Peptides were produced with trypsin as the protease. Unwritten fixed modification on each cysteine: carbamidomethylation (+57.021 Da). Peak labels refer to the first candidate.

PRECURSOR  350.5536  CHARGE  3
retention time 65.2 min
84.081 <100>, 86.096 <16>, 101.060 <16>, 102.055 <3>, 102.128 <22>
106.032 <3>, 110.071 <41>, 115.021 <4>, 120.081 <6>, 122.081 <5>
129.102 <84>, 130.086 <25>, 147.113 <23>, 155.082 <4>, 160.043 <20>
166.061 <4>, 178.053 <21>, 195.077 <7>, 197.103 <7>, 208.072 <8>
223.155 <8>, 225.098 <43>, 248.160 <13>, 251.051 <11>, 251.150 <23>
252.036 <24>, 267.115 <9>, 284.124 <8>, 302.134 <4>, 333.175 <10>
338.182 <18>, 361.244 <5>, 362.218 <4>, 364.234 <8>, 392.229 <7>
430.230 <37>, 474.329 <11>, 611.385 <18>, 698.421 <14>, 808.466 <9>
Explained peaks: 84.081 Imm-K-NH3, 129.102 y1-H2O, 110.071 Imm-H, 430.230 y4, 130.086 y1-NH3, 147.113 y1, 86.096 Imm-L/I, 333.175 y3, 808.466 y7, 284.124 int. PGE, 364.234 int. LHL, 362.218 b3-NH3, 102.055 Imm-E
Peptide: KLHLKPGEK
Reliability: very high
Modifications: none
Elemental formula: C48H84N14O12
Monoisotopic mass: 1048.6393 Da
Precursor error: -0.3 ppm
Intensity explained: 52%
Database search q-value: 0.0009
Observed mass: 1048.639 Da
Order not shown by the fragments: K1-L2, H3-K5, G7-E8